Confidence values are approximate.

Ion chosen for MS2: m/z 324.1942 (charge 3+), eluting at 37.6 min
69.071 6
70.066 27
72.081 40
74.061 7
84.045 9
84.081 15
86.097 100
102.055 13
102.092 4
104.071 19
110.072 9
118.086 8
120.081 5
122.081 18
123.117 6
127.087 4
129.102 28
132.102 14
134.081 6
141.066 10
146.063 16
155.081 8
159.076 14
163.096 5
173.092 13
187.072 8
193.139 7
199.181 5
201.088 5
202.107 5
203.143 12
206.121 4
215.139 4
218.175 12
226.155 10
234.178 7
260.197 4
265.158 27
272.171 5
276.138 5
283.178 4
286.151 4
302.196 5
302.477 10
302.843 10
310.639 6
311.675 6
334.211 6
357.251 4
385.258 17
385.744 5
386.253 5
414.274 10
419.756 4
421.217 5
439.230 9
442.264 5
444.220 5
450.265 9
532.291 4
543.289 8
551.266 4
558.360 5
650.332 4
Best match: AERSLGPKL
Estimated confidence: almost certain
Other contenders: none in contention
Modified residues: none
Mass error: +0.0 ppm
Share of listed intensity explained: 35%
Bonds covered: 7 of 8
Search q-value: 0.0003
From protein: Choline kinase alpha (CHKA, P35790)
Location: 188-196
Measured neutral mass: 969.561 Da
Residues the ladder does not order: R3-S4
Ion assignments: 132.10 -> y1; 260.20 -> y2; 357.25 -> y3; 414.27 -> y4; 385.74 -> y7^2; 450.27 -> y8^2; 201.09 -> b2; 444.22 -> b4; 173.09 -> a2; 283.18 -> internal GPK; 70.07 -> imm(P); 84.05 -> imm(E-18); 84.08 -> imm(K-17); 86.10 -> imm(L/I); 102.06 -> imm(E)

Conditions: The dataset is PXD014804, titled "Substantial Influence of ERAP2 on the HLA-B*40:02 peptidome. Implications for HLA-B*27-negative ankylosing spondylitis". The sample was obtained from Homo sapiens. The study asks how the aminopeptidase ERAP2 shapes the peptide repertoire presented by HLA-B*40:02, an MHC class I allele linked to ankylosing spondylitis. HLA-B*40:02-bound peptides from wild-type and CRISPR ERAP2-knockout C1R-B*40:02 transfectant cells were compared by label-free quantitative LC-MS/MS, with three independent preparations per cell line. The sample: strain: HMy2.C1R transfected with HLA-B*40:02; material: B lymphoblastoid cells; extract: HLA class I-bound peptides (W6/32 immunoaffinity, acid elution). Undigested sample; no protease applied. Setup: Q Exactive, HCD.